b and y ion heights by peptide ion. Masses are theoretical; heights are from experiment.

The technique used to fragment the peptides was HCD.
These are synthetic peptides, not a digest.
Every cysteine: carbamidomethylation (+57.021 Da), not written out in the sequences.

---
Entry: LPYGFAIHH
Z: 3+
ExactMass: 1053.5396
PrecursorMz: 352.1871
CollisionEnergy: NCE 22
MZ: [136.078,156.077,203.614,211.144,239.132,293.136,312.666,341.177,406.220,422.709,431.229,471.235,477.257,578.297,624.325,649.334,681.347,844.410]
intensity: [90,240,50,40,60,160,30,40,150,210,80,999,150,90,80,80,440,180]
annotation: ["Y immonium","y1","y3^2","b2","y4^2","y2","y5^2","y6^2","y3","y7^2","b4","y8^2","y4","b5","y5","b6","y6","y7"]

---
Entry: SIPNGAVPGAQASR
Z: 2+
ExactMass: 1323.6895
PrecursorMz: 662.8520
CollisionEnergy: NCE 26
MZ: [201.123,562.794,639.346,686.358,785.426,856.464,913.485,1027.528,1124.581]
intensity: [20,999,20,500,80,20,60,30,60]
annotation: ["b2","y12^2","b7","y7","y8","y9","y10","y11","y12"]

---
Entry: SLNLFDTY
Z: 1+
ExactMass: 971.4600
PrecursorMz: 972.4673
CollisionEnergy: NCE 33
MZ: [182.081,201.123,283.129,315.166,428.250,545.224,575.319,658.308,690.346,791.393]
intensity: [20,220,100,999,310,30,70,10,20,30]
annotation: ["y1","b2","y2","b3","b4","y4","b5","y5","b6","b7"]